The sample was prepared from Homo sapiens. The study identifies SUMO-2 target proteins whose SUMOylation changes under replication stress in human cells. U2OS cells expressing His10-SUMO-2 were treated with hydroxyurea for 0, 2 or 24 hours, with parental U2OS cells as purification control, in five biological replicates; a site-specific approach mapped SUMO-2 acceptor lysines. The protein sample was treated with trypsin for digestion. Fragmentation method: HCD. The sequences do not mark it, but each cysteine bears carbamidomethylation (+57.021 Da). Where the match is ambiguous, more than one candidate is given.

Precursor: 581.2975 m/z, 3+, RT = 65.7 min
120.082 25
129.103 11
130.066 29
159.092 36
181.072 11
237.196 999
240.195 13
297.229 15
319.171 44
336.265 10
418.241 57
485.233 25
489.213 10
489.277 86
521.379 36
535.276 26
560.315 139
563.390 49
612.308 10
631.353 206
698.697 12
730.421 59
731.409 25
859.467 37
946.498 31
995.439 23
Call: [+43.0058]-HKPGFWSEVAAAVGSR
Confidence: 0.99
Also possible: none close
Modifications: carbamylation on the N-terminus; Formula: C78H116N24O22; Calculated monoisotopic mass: 1740.8696 Da; Matched intensity: 37%; Protein: Mis18-binding protein 1 (MIS18BP1, Q6P0N0); Protein positions: 898-913; Measured neutral mass: 1740.871 Da
Matched peaks: 319.171 is y3, 418.241 is y4, 489.277 is y5, 560.315 is y6, 631.353 is y7, 730.421 is y8, 859.467 is y9, 946.498 is y10, 181.072 is b1, 995.439 is b8-NH3, 120.082 is imm F, 159.092 is imm W